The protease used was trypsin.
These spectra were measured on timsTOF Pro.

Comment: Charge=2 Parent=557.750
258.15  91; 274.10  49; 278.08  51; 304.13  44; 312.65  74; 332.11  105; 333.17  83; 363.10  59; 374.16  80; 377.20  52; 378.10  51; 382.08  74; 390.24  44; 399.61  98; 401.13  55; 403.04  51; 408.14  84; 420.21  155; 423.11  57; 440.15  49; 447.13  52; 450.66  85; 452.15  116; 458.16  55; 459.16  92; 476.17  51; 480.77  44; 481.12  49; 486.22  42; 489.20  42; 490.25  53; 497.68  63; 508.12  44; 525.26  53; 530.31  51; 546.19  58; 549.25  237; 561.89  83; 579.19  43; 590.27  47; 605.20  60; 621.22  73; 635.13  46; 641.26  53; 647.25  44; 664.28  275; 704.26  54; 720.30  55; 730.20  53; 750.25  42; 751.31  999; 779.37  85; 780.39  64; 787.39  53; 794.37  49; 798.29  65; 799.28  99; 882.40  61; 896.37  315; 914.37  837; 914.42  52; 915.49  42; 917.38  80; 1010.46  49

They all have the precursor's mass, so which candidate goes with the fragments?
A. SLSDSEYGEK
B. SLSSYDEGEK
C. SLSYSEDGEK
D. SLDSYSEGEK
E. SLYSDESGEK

Answer: E

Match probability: 99%
Fragment matches:
y3: 333.17
y4: 420.21
y5: 549.25
y6: 664.28
y7: 751.31
y8: 914.37
y2-H2O: 258.15
y6-NH3: 647.25
y8-H2O: 896.37
internal ESG: 274.10
internal SDE: 332.11